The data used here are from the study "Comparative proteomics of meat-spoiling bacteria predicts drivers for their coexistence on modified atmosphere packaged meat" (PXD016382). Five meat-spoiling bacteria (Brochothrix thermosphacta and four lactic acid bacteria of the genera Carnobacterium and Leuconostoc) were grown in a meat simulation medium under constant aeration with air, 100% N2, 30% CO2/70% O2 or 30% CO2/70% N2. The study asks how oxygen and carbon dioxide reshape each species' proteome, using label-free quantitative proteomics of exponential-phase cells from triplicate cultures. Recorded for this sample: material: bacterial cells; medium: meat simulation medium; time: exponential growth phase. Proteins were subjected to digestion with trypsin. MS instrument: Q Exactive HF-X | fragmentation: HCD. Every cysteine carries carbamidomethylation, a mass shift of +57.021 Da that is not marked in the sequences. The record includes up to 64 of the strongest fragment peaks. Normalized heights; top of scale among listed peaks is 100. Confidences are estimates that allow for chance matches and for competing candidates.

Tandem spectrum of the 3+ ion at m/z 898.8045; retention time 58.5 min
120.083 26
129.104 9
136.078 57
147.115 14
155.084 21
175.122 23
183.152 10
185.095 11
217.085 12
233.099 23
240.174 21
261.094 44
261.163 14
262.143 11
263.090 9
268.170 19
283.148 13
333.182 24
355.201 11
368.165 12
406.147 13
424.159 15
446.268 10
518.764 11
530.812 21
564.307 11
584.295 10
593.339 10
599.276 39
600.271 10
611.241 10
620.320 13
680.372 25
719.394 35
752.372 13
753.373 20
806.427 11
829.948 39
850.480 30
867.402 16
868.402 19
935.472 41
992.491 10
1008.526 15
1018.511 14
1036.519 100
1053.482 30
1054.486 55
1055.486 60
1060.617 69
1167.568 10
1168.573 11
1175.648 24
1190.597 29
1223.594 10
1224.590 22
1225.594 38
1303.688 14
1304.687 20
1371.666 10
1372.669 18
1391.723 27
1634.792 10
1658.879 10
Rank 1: RGTGTFVSETPGISEDPLGLSFIADK [high, 99%]
Molecular formula: C119H188N30O41
Mass error: +13.7 ppm
Matched intensity: 55%
Cleavages seen: 17 of 25
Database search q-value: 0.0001
Measured neutral mass: 2693.392 Da
Fragment matches: 120.083 [immonium F]; 129.104 [y1-H2O]; 147.115 [y1]; 155.084 [internal PG]; 217.085 [internal SE]; 261.163 [internal FI]; 262.143 [y2]; 268.170 [internal PGI]; 333.182 [y3]; 355.201 [internal PGIS]; 446.268 [y4]; 518.764 [b10 2+]; 530.812 [y10 2+]; 593.339 [y5]; 599.276 [internal PGISED]; 620.320 [b6]; 680.372 [y6]; 719.394 [b7]; 806.427 [b8]; 829.948 [y16 2+]; 850.480 [y8]; 935.472 [b9]; 1008.526 [a10]; 1018.511 [b10-H2O]; 1036.519 [b10]; 1060.617 [y10]; 1175.648 [y11]; 1190.597 [b12]; 1303.688 [b13]; 1304.687 [y12]; 1391.723 [y13]; 1634.792 [b16]; 1658.879 [y16]
Likely also present: EMYFGIWDGMSSTAAK [z=2] - 261.094 [b2]; 424.159 [b3]; 564.307 [y6]; 752.372 [y8]; 867.402 [y9]; 1053.482 [y10]; 1223.594 [y12]